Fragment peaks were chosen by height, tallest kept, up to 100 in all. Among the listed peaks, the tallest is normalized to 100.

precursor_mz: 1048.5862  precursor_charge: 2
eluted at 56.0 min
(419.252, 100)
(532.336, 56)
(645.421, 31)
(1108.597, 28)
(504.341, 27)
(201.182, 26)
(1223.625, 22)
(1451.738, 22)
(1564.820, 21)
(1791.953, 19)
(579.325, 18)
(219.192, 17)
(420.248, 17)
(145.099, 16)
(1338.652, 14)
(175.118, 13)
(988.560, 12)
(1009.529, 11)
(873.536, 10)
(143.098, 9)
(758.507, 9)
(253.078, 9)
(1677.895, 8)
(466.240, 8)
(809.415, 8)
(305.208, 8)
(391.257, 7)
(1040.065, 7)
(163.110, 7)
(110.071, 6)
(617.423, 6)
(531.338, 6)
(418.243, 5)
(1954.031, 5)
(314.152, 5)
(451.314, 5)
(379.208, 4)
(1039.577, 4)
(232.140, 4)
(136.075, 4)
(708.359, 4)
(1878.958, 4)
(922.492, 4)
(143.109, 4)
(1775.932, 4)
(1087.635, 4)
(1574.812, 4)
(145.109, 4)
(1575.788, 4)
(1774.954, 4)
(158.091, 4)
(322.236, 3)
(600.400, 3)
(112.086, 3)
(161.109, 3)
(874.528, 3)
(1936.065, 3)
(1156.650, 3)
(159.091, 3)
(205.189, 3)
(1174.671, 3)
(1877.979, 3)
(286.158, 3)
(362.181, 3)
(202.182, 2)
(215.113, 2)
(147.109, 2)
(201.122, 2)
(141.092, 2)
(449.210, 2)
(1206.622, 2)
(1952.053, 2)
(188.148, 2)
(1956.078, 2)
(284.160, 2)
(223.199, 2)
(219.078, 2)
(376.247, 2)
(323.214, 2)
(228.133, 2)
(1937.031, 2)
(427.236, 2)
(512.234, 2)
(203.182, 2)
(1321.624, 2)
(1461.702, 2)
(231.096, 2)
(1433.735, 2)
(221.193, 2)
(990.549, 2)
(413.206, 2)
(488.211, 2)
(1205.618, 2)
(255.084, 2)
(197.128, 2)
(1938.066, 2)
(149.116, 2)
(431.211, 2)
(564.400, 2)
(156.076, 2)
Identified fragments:
175.12  y1 +R
232.14  y2 +G
379.21  y3 +F
466.24  y4 +S
579.33  y5 +L
708.36  y6 +E
809.42  y7 +T
922.49  y8 +I
1009.53  y9 +S
1108.60  y10 +V
1223.63  y11 +D
1338.65  y12 +D
1451.74  y13 +L
1564.82  y14 +I
1677.90  y15 +I
419.25  b1 +[iTRAQ8plex]-N
532.34  b2 +I
645.42  b3 +I
758.51  b4 +L
873.54  b5 +D
988.56  b6 +D
1087.64  b7 +V
1174.67  b8 +S
158.09  y1-NH3
215.11  y2-NH3
362.18  y3-NH3
449.21  y4-NH3
1205.62  y11-H2O
1321.62  y12-NH3
1433.74  y13-H2O
1156.65  b8-H2O
391.26  a1
504.34  a2
617.42  a3
1039.58  p-H2O++
1040.07  p-NH3++
201.12  int. SI
231.10  int. TE
431.21  int. SITE
112.09  immonium R-NH3
1206.62  y11-H2O isotope
Best candidate: [iTRAQ8plex]-NIILDDVSITELSFGR [99%]
PTMs: an iTRAQ 8-plex tag on the N-terminus | Elemental formula: C86[13C]7H154N23[15N]O30 | Matched intensity: 65% | Bond coverage: 15 of 15 | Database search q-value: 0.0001 | Species: Penaeus vannamei | Precursor neutral mass: 2095.158 Da | Specificity: one end was not made by the enzyme

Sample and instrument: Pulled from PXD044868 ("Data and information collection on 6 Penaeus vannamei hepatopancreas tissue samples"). organism=Penaeus vannamei. Recorded for this sample: material: hepatopancreas; treatment: white spot syndrome virus infection; time: 12 h post infection. The proteins had been digested by trypsin. Instrument | Q Exactive HF.